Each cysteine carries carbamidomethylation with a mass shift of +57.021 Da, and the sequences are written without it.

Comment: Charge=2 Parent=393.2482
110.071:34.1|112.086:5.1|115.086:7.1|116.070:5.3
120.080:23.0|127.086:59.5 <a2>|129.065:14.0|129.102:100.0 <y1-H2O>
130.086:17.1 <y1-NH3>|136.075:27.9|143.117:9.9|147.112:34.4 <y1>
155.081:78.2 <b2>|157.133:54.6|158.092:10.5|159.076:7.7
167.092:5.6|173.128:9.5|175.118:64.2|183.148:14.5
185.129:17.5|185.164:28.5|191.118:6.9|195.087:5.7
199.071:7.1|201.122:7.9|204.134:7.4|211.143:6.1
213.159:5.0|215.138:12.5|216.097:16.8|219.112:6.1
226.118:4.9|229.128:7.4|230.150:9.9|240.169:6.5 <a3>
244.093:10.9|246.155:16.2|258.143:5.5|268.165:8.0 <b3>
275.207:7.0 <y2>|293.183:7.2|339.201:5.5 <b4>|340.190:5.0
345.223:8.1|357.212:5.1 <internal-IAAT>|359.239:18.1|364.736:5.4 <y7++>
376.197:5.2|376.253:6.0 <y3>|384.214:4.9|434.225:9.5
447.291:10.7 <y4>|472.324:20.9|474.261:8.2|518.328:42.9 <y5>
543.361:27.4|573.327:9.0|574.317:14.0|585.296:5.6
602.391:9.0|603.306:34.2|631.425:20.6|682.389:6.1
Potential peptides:
* GPIAATKK | high, 99%
Formula: C35H64N10O10 | Theoretical neutral mass: 784.4807 Da | Precursor mass error: +1.5 ppm | Intensity explained: 36% | Bonds covered: 7 of 7 | Measured neutral mass: 784.482 Da | Specificity: one end was not made by the enzyme

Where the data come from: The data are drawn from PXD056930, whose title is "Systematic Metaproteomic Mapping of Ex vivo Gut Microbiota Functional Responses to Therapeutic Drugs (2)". The study tests how 312 therapeutic compounds affect the metaproteomes of six ex vivo cultured human gut microbiota, looking at functional redundancy and antimicrobial resistance proteins. This deposit holds two label-free runs from the drug-screen plates. Conditions of this sample: organism: human gut metagenome; material: feces (ex vivo cultured gut microbiota). enzyme=trypsin. Instrument = Orbitrap Exploris 480; fragmentation = HCD.